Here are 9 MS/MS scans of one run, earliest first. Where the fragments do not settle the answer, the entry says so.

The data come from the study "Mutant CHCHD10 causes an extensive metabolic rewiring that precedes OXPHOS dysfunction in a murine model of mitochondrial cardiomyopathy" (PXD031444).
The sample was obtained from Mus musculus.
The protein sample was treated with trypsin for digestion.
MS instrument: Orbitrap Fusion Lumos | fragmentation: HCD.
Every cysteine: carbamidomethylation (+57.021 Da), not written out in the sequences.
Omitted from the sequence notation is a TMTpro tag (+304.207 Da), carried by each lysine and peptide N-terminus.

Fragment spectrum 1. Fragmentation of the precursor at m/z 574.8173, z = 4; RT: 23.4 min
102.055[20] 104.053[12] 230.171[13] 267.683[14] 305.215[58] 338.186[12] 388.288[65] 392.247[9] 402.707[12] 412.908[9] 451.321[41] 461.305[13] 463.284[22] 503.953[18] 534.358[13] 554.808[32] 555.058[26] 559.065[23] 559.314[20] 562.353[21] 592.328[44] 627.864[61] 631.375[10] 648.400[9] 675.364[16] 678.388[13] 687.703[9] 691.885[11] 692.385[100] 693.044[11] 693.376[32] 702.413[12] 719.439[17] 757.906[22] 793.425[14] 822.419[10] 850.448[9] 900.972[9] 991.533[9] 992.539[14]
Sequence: none found

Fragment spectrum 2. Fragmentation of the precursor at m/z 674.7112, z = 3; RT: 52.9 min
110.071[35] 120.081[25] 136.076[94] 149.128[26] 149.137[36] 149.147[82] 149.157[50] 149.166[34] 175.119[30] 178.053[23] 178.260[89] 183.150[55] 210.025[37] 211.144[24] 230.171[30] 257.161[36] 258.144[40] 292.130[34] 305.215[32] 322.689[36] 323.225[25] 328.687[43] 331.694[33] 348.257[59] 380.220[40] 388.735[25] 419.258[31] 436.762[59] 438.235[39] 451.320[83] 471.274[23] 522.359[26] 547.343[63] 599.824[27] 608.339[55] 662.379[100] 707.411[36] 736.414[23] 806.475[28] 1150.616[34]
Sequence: none found

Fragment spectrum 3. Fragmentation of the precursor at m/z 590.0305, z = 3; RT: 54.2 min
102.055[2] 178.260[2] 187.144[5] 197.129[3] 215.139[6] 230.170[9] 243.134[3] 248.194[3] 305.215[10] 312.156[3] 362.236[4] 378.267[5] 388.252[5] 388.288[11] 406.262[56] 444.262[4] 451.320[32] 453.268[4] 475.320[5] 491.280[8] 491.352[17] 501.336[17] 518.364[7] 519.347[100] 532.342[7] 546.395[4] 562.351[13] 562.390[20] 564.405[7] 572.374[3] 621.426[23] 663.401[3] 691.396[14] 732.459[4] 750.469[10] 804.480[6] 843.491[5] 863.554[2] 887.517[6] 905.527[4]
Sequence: NTGARTLADIK (confidence 0.80); else none of these (confidence 0.20)
Peak annotations: 451.320 [y1] | 750.469 [y4] | 305.215 [tag ion] | 564.405 [y2] | 732.459 [y4-H2O] | 546.395 [y2-H2O] | 863.554 [y5]

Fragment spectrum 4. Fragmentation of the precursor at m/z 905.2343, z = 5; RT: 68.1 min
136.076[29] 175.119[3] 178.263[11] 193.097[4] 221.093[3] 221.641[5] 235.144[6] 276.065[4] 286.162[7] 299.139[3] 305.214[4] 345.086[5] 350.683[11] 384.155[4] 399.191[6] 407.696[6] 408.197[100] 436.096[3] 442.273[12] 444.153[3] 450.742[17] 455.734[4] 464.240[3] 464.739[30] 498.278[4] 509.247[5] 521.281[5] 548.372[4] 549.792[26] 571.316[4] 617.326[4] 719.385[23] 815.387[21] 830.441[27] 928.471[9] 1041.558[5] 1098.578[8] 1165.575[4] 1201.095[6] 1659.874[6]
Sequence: HEEDLLGYYVDCCVAGTNM[Oxidation]WEPCNHKPIGYNR (confidence 0.90)
Mods: oxidation on M19 | Residues whose order the peaks leave open: Y8-E21, P22-K26, P27-I28, G29-N31
Peak annotations: 408.197 [b4++] | 464.739 [b5++] | 136.076 [imm. Y] | 830.441 [y11++] | 549.792 [b7++] | 719.385 [y6] | 815.387 [b4] | 442.273 [b1] | 350.683 [b3++] | 928.471 [b5] | 1098.578 [b7] | 286.162 [b2++] | 399.191 [b4-H2O++] | 1659.874 [y11] | 521.281 [b6++] | 509.247 [y4] | 1041.558 [b6] | 221.641 [b1++] | 384.155 [int GYY] | 455.734 [b5-H2O++] | 571.316 [b2] | 193.097 [int GY-CO] | 276.065 [int DC] | 305.214 [tag ion] | 436.096 [int DCC] | 175.119 [y1] | 221.093 [int GY]

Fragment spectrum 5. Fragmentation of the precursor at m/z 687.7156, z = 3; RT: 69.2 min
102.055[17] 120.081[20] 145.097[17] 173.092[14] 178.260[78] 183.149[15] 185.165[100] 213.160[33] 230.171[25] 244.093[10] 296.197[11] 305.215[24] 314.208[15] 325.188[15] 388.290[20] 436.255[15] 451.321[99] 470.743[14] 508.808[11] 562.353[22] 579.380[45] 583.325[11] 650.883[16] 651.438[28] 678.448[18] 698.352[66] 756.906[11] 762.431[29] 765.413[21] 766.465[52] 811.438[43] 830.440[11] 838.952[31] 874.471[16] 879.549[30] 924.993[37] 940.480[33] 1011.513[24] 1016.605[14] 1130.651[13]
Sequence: no reliable match

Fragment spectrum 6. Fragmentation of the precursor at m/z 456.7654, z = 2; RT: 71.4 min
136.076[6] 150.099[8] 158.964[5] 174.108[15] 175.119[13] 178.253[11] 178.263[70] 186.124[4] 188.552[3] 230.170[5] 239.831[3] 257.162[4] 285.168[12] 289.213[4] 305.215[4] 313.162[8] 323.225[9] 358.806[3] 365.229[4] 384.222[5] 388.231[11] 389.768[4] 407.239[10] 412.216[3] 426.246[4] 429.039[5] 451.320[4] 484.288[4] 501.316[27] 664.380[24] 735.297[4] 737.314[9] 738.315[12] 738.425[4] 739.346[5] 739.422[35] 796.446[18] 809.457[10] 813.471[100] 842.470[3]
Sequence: unknown

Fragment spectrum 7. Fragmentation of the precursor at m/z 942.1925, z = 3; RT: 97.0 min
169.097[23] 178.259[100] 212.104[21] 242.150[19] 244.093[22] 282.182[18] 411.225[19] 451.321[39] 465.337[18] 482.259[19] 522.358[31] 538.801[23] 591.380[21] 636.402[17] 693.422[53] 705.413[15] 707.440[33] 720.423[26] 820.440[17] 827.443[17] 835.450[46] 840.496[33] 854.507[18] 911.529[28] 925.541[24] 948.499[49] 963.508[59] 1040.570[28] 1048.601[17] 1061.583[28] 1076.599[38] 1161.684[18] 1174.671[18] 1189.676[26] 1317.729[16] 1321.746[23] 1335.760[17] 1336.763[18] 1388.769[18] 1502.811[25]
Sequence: unassigned

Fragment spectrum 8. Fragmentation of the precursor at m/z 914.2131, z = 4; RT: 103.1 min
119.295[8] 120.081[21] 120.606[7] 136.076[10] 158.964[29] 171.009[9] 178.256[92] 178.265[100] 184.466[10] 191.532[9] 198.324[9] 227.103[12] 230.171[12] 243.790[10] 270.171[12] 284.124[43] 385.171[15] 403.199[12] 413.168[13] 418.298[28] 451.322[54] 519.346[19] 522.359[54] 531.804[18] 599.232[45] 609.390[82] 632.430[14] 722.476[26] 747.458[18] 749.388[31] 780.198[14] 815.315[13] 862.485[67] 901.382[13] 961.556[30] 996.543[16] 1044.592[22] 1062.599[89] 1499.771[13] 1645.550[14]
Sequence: LTIDDVTPADEADYSFVPEGFACNLSAK (confidence 0.90)
Mods: only the fixed ones | Residues whose order the peaks leave open: P8-V17, P18-A22, C23-N24
Peak annotations: 1062.599 [b7] | 609.390 [y3] | 862.485 [b5] | 451.322 [y1] | 522.359 [y2] | 599.232 [int PADEAD] | 284.124 [int PAD] | 749.388 [y11++] | 961.556 [b6] | 418.298 [b1] | 722.476 [y4] | 1044.592 [b7-H2O] | 120.081 [imm. F] | 519.346 [b2] | 747.458 [b4] | 996.543 [y6] | 385.171 [int TPAD] | 632.430 [b3] | 413.168 [int PADE] | 227.103 [int PE] | 136.076 [imm. Y]

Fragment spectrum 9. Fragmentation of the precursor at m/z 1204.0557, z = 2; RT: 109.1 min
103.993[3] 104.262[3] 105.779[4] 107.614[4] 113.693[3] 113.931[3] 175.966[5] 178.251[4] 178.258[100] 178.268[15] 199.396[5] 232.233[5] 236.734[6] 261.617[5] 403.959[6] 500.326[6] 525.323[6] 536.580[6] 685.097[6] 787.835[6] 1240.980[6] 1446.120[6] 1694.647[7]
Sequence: no reliable match